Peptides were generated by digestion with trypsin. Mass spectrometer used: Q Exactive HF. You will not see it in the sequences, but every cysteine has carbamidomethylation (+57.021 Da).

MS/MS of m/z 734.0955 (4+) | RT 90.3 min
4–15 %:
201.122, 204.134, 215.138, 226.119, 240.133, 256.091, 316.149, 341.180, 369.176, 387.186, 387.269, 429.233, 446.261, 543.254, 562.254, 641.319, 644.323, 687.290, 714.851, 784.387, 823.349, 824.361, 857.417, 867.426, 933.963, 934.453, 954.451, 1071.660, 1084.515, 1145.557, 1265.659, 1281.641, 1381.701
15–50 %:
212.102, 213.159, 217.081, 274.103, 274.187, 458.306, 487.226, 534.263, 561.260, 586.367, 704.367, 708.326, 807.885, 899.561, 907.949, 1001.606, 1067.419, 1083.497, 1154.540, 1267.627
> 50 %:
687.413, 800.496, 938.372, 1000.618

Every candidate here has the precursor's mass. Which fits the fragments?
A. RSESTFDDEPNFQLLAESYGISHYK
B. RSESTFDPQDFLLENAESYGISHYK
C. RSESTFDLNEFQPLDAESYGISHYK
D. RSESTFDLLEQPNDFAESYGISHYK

A fits best. Matched b and y ions per candidate: 13 for A, 9 for B, 9 for C and 10 for D.

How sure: near certain
Peak annotations:
487.23 → int(PNFQ)
534.26 → y4+
543.25 → b5-H2O+
561.26 → b5+
704.37 → y6+
708.33 → b6+
823.35 → b7+
867.43 → y7+
933.96 → y16++
938.37 → b8+
954.45 → y8+
1067.42 → b9+
1083.50 → y9+
1154.54 → y10+
1267.63 → y11+